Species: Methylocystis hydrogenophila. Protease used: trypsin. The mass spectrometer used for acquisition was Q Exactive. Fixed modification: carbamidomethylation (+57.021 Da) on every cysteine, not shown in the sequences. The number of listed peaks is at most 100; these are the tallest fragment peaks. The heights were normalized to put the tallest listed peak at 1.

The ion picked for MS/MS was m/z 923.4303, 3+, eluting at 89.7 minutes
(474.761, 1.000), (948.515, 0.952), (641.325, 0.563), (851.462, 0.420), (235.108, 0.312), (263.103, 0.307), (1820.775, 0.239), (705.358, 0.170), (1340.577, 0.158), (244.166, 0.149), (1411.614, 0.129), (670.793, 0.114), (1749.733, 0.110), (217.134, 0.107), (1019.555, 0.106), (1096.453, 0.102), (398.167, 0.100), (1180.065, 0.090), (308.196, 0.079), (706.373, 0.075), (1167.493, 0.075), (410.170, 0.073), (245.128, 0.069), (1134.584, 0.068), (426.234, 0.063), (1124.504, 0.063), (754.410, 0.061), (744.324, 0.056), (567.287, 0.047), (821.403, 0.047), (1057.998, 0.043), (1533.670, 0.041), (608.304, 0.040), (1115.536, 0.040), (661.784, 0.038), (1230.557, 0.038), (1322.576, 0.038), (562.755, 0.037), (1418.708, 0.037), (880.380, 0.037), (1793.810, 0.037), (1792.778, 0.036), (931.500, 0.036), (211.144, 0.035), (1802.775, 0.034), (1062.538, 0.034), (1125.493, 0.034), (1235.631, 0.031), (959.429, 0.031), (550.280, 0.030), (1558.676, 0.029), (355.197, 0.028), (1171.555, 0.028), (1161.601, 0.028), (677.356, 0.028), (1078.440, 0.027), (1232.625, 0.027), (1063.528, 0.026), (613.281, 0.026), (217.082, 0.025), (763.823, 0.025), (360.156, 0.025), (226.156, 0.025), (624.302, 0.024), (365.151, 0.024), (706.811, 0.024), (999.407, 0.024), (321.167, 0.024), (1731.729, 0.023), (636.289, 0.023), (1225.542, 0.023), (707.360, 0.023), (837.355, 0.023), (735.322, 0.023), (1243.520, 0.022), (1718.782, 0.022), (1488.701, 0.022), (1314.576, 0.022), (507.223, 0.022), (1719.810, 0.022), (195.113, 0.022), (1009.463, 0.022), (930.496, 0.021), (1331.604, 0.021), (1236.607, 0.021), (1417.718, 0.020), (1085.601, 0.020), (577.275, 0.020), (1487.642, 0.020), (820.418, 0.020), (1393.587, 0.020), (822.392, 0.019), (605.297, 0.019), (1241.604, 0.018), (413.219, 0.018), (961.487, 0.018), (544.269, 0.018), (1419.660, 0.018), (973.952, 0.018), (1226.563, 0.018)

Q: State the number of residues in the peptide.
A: 26 residues in total.

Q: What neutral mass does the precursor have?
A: 2767.269 Da, from (m/z − 1.00728) × 3.

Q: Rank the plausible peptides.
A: DFFPFPAHGVETSDSDAPPLPGNEPK
Reliability: very high, 98%

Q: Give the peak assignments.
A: PP internal 195.113 | PL internal 211.144 | FP-CO internal 217.134 | y2-H2O 226.156 | a2 235.108 | y2 244.166 | FP internal 245.128 | b2 263.103 | PPL internal 308.196 | y6(2+) 321.167 | y3-H2O 355.197 | PGNE internal 398.167 | b3 410.170 | PFPA internal 413.219 | y8(2+) 426.234 | y9(2+) 474.761 | b4 507.223 | y5 544.269 | PFPAH internal 550.280 | PLPGNE internal 608.304 | y6-NH3 624.302 | y6 641.325 | y7 754.410 | y8 851.462 | y9-H2O 930.496 | y9 948.515 | y19(2+) 973.952 | y10 1019.555 | y21(2+) 1057.998 | b10 1115.536 | y11 1134.584 | y23-NH3(2+) 1171.555 | y23(2+) 1180.065 | b11-H2O 1226.563 | b16-H2O 1731.729 | b16 1749.733 | a17 1792.778 | b17-H2O 1802.775 | b17 1820.775

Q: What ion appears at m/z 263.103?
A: The peak at m/z 263.103 is assigned to b2, which represents the first 2 residues (DF), charge 1+.

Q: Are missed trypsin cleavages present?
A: Count: 0.

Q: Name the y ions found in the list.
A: y2, y5, y6, y7, y8, y9, y10, y11, y19, y21 and y23.

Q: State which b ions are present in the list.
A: b2, b3, b4, b10, b16 and b17.